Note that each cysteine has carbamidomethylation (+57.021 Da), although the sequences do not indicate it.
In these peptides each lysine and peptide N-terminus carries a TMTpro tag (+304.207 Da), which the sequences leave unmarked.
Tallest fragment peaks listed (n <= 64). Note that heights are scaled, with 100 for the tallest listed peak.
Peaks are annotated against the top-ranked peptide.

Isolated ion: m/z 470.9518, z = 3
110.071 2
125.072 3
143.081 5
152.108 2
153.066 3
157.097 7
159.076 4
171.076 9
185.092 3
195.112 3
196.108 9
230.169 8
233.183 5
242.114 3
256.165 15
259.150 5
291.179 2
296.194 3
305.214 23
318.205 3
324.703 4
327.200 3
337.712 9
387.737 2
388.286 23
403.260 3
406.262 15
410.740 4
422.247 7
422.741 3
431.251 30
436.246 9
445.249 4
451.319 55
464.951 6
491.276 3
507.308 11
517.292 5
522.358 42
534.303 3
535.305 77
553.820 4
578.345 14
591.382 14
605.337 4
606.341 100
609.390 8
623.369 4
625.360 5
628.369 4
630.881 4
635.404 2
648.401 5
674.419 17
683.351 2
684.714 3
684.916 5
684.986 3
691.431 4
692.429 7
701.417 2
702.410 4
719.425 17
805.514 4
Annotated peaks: y1 at 451.319, y3 at 635.404, y3(2+) at 318.205, y4 at 692.429, y5 at 805.514, y5(2+) at 403.260, b3 at 606.341, b4 at 719.425, y4-18 at 674.419, y4-18(2+) at 337.712, b4-18 at 701.417, a1 at 406.262, a3 at 578.345, a4 at 691.431, parent-18(3+) at 464.951, internal GSP at 242.114, whole tag at 305.214
Peptide call: EATLGSPK
Match probability: 0.70
Also possible: ETALGSPK 0.15; none of these 0.15
Two adjacent residues could be the other way round.
Precursor neutral mass: 1409.834 Da

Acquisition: Sample from Homo sapiens. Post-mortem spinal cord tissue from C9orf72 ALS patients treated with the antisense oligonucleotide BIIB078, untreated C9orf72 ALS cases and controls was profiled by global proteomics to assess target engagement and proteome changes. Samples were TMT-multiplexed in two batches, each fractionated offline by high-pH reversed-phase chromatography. Experimental condition: run type: fraction series; material: spinal cord tissue; extract: high-pH reversed-phase peptide fraction; fraction: 87. Digestion of the proteins employed trypsin. Recorded with HCD fragmentation (instrument: Orbitrap Astral).